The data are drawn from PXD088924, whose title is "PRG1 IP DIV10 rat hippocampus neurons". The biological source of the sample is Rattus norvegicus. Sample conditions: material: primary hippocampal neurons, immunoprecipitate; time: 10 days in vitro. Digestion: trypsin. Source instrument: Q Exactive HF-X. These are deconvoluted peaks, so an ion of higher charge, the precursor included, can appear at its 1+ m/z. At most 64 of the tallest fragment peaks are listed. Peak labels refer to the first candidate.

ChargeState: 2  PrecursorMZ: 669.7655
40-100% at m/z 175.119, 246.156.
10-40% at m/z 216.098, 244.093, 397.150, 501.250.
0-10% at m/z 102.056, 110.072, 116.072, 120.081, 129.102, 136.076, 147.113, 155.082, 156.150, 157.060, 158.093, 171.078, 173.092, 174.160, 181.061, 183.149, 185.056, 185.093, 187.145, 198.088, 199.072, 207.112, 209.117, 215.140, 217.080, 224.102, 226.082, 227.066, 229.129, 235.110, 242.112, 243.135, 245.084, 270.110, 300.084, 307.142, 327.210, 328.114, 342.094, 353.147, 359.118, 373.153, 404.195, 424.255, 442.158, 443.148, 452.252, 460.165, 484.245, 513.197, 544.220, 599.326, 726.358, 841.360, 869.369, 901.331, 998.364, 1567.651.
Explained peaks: 102.056 = imm E | 120.081 = imm F | 136.076 = imm Y | 155.082 = internal TA-H2O | 158.093 = y_1-NH3 | 173.092 = internal TA | 175.119 = y_1 | 199.072 = internal DT-H2O | 216.098 = a_2 | 217.080 = internal DT | 226.082 = b_2-H2O | 227.066 = b_2-NH3 | 229.129 = y_2-NH3 | 244.093 = b_2 | 246.156 = y_2 | 342.094 = b_3-NH3 | 359.118 = b_3 | 397.150 = y_3 | 442.158 = b_4-H2O | 460.165 = b_4 | 513.197 = b_5-H2O | 544.220 = y_4
Interpretation: NEDTATYFC[Trioxidation]AR
Estimated confidence: 0.90
Mods: trioxidation on C9; Calculated monoisotopic mass: 1337.5194 Da; Cleavages seen: 7 of 10; Neutral mass: 1337.516 Da